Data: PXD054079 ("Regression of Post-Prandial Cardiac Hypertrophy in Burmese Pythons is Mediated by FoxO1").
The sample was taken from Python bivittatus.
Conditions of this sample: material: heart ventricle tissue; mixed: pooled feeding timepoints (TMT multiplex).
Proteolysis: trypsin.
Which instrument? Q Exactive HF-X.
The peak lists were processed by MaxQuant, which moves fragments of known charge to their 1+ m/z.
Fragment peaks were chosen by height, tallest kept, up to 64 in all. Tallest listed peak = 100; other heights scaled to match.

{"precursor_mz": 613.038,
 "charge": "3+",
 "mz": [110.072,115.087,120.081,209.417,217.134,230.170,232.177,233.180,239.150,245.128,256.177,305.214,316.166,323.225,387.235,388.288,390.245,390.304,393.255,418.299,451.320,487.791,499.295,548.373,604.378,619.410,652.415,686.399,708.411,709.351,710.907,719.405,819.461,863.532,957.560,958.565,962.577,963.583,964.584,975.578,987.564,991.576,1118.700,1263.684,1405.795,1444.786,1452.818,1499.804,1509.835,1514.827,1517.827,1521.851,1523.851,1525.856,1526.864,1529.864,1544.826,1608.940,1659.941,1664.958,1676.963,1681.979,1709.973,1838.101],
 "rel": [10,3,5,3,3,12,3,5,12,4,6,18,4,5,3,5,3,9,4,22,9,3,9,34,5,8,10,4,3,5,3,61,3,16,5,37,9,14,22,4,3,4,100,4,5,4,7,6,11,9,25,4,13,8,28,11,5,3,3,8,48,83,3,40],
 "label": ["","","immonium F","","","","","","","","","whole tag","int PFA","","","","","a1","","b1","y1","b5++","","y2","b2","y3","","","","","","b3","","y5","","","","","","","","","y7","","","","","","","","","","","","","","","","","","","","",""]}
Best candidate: (tmtpro)-IWDVRPFAPK(tmtpro)
Confidence: 0.99
Theoretical neutral mass: 1836.0907 Da | Matched intensity: 35% | Protein's organism: Python bivittatus | Precursor neutral mass: 1836.092 Da | Order not shown by the fragments: V4-R5, P6-F7